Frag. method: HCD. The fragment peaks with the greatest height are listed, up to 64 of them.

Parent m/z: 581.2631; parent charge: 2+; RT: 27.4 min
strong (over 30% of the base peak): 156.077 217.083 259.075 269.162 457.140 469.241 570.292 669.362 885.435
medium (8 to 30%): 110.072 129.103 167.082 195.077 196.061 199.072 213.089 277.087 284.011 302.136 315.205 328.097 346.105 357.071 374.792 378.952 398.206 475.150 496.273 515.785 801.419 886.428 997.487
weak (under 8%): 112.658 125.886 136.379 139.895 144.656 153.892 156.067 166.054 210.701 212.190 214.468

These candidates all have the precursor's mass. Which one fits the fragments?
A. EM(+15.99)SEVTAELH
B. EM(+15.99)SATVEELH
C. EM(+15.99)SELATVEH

A, sequence EM(+15.99)SEVTAELH. Match counts for b and y ions: 8 for A, 5 for B and 4 for C.

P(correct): 0.99
Fragment matches: y1 = 156.08, y2 = 269.16, y3 = 398.21, y4 = 469.24, y5 = 570.29, y6 = 669.36, y8 = 885.44, b2 = 277.09, b2-CH4SO = 213.09, b2-H2O = 259.08, b3-H2O = 346.11, b4-H2O = 475.15, int. SE-H2O = 199.07, int. SE = 217.08, int. TAE = 302.14, Imm-H = 110.07